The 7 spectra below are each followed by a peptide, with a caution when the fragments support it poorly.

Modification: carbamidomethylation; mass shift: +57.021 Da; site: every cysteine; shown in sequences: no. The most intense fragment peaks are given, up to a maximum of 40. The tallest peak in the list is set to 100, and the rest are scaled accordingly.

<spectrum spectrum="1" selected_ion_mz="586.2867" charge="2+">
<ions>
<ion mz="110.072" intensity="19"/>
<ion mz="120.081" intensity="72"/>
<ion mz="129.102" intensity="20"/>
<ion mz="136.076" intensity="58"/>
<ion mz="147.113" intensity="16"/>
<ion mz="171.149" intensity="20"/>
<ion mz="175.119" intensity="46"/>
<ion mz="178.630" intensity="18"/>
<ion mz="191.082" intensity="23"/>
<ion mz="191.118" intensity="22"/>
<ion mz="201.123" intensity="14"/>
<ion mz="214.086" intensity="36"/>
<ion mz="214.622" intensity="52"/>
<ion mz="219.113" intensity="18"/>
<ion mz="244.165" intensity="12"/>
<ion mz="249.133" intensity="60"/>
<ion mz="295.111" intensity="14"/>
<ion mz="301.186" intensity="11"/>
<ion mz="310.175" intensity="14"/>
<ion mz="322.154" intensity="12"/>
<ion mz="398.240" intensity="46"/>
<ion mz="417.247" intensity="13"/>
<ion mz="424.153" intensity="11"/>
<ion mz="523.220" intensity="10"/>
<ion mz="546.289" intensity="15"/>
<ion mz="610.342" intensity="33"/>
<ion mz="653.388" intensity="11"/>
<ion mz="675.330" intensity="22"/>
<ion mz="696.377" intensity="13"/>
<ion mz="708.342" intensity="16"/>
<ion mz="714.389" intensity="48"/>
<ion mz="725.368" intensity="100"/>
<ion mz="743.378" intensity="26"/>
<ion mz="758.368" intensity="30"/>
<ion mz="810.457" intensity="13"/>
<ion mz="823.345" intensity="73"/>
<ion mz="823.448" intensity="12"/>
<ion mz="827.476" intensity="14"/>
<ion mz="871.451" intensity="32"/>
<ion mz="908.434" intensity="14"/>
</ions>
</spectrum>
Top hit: WNITGGHMQK (prob. 0.50)
Peak assignments: y1 = 147.113, y7 = 758.368, y8 = 871.451, y1-H2O = 129.102, immonium H = 110.072

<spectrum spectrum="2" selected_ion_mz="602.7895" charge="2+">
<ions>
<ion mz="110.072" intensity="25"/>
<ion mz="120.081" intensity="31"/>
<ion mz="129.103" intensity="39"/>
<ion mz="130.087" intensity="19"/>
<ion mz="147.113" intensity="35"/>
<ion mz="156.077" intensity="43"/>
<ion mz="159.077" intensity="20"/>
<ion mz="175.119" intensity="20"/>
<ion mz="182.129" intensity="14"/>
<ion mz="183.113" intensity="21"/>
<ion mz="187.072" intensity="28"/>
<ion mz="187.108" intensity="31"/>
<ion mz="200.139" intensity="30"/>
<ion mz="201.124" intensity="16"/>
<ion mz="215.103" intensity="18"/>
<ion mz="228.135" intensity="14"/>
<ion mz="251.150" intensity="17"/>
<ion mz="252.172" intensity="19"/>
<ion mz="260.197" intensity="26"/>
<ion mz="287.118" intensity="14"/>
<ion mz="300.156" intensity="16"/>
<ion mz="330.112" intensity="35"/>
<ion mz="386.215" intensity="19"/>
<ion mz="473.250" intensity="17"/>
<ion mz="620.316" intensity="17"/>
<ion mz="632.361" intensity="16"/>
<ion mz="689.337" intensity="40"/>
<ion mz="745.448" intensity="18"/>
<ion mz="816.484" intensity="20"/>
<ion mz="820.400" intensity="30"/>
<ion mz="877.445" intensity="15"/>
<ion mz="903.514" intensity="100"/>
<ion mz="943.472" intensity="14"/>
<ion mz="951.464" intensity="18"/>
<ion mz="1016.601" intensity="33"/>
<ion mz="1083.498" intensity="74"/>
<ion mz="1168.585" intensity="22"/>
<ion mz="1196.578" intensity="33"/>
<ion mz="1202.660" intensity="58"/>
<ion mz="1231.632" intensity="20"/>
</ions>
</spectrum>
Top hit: none found

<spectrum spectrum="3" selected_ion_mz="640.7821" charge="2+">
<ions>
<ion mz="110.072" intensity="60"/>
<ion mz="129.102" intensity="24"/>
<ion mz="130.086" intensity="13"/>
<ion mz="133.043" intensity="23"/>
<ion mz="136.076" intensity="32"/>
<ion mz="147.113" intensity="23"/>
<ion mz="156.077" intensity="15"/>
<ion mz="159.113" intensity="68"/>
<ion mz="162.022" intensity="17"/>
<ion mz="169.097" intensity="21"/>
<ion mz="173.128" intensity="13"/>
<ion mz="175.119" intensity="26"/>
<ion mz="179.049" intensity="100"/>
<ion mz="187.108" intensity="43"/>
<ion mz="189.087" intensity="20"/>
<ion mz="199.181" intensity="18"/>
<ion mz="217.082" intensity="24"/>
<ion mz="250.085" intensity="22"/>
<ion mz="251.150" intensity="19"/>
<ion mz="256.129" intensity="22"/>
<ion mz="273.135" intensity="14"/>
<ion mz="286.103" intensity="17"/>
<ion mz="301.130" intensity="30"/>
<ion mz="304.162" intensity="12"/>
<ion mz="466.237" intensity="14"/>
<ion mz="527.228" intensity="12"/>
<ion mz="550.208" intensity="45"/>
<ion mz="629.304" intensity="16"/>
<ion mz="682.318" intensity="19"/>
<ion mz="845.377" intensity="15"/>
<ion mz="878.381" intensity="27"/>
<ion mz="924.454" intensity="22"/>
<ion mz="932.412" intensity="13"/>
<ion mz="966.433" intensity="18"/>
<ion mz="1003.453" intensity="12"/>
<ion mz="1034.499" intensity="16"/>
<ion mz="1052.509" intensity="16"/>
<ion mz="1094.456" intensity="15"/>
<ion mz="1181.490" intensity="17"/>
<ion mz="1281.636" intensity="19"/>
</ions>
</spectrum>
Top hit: VSSESLQHYAC (prob. 0.99)
Peak assignments: y1 = 179.049, y2 = 250.085, y4 = 550.208, y7 = 878.381, y9 = 1094.456, y10 = 1181.490, b2 = 187.108, b2-H2O = 169.097, b3-H2O = 256.129, a2 = 159.113, internal SE-CO = 189.087, internal SE = 217.082, internal HY-CO = 273.135, internal HY = 301.130, internal SLQH = 466.237, immonium H = 110.072, immonium C(cam) = 133.043, immonium Y = 136.076

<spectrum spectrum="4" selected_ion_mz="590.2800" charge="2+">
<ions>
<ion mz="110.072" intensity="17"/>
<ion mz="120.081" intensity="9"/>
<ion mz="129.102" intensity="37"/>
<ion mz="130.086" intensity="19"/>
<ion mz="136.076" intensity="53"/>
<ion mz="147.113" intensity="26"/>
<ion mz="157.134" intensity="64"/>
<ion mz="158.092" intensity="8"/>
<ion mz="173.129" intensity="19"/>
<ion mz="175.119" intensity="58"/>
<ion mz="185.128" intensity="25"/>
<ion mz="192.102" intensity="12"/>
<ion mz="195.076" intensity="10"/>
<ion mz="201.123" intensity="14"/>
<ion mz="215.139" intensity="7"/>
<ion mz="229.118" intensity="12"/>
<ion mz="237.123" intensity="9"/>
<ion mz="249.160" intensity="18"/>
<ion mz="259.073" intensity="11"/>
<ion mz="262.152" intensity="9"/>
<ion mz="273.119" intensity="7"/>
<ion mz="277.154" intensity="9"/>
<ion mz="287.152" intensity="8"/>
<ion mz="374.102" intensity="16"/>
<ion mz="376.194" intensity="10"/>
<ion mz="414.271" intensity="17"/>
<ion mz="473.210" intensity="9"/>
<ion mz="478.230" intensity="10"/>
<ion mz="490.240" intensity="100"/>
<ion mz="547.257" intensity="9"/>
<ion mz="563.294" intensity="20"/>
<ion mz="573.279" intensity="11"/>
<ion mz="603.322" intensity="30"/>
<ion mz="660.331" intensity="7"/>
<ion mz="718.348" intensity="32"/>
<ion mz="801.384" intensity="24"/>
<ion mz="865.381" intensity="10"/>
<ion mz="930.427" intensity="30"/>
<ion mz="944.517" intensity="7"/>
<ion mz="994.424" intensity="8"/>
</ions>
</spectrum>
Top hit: ALEM(+15.99)DLNNSR picked at isotope +1 (prob. 0.99)
Peak assignments: y1 = 175.119, y2 = 262.152, y3 = 376.194, y4 = 490.240, y5 = 603.322, y6 = 718.348, y7 = 865.381, y8 = 994.424, b2 = 185.128, y1-NH3 = 158.092, y4-NH3 = 473.210, y7-CH4SO = 801.384, y8-CH4SO = 930.427, a2 = 157.134, internal DL-CO = 201.123, internal DL = 229.118

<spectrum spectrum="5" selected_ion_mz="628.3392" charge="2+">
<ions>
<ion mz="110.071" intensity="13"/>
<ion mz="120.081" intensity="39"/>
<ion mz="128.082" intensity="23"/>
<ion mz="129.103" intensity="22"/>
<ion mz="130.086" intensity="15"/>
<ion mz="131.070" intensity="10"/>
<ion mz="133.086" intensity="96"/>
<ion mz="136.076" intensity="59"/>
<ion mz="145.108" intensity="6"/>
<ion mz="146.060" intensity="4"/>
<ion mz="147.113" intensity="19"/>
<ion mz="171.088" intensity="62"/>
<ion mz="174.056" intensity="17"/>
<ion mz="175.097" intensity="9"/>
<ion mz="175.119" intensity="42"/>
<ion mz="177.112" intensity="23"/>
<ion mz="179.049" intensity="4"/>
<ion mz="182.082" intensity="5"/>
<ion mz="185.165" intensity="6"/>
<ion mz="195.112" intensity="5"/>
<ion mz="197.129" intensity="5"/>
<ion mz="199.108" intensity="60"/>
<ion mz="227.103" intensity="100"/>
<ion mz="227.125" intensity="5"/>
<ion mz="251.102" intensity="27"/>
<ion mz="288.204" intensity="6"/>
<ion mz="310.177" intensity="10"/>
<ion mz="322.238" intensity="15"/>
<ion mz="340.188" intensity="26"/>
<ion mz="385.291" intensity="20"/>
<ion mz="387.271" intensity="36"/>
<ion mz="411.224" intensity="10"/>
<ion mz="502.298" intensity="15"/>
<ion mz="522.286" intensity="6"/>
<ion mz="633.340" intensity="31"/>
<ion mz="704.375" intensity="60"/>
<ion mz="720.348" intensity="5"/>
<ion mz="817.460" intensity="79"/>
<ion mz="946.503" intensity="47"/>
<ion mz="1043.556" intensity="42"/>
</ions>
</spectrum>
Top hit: (+27.99)-ALPELAMDVLR (prob. 0.90)
Peak assignments: y1 = 175.119, y2 = 288.204, y3 = 387.271, y4 = 502.298, y5 = 633.340, y6 = 704.375, y7 = 817.460, y8 = 946.503, y9 = 1043.556, y9^2+ = 522.286, b3 = 310.177, b2-H2O = 195.112, internal LPE = 340.188, internal PELA = 411.224

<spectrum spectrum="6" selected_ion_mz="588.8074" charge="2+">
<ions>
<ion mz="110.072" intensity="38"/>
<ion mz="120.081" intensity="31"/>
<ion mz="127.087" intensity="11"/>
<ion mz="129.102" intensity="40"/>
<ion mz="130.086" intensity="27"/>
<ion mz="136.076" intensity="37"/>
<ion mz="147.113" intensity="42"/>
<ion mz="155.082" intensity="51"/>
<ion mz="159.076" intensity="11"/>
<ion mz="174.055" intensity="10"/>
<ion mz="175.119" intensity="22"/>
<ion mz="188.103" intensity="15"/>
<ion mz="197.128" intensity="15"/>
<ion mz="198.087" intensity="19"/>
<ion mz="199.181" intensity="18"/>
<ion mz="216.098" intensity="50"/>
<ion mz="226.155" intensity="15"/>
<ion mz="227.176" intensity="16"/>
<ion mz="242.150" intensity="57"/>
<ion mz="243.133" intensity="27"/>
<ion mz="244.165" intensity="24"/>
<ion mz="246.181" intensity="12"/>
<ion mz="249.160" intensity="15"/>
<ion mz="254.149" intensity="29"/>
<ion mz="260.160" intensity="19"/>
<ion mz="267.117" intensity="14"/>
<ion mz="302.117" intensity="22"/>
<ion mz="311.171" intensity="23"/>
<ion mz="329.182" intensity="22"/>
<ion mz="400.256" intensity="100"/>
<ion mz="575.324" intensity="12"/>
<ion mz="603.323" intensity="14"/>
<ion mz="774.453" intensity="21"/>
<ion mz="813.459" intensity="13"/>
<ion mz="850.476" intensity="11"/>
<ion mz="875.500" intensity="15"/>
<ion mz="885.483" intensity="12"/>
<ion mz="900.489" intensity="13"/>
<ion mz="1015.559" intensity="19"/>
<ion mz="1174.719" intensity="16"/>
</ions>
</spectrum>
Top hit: PGM(+15.99)TGGFLPGVK (prob. 0.99)
Peak assignments: y1 = 147.113, y2 = 246.181, y4 = 400.256, y8 = 774.453, y9 = 875.500, b2 = 155.082, b3 = 302.117, y1-H2O = 129.102, y1-NH3 = 130.086, y11-CH4SO = 1015.559, a2 = 127.087, internal TGG-H2O = 198.087, internal TGG = 216.098, internal PGV = 254.149, immonium F = 120.081

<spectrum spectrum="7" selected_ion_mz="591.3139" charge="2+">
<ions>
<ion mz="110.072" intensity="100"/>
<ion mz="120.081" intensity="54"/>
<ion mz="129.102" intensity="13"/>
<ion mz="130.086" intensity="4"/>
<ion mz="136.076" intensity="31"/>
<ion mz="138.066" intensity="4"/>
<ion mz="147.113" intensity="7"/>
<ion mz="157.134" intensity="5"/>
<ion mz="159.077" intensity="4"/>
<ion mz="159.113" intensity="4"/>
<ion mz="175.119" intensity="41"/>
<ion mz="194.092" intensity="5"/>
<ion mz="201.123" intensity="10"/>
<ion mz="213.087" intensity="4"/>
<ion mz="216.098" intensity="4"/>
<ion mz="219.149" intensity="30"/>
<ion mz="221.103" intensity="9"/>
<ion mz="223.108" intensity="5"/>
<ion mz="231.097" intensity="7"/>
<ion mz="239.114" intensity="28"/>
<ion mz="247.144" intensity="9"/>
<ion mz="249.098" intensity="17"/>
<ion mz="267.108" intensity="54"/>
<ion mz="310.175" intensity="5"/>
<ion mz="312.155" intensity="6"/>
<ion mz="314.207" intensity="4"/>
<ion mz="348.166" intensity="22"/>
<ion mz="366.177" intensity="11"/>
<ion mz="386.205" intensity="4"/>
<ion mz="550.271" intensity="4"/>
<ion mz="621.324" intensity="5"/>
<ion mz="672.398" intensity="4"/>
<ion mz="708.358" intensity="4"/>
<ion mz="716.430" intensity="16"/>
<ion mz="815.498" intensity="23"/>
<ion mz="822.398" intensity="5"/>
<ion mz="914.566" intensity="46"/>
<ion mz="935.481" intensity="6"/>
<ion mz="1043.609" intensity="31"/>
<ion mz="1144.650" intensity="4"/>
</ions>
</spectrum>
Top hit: FVINSPDVYK (prob. 0.95)
Peak assignments: y1 = 147.113, y2 = 310.175, y5 = 621.324, y6 = 708.358, y7 = 822.398, y8 = 935.481, b2 = 247.144, y1-H2O = 129.102, y1-NH3 = 130.086, a2 = 219.149, internal PDV = 312.155, immonium F = 120.081, immonium Y = 136.076

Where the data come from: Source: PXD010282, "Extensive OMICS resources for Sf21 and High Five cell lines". Organisms in this study: Spodoptera frugiperda and Trichoplusia ni. Digested with trypsin. Fragment m/z values are singly charged equivalents where a charge could be assigned, and as recorded otherwise.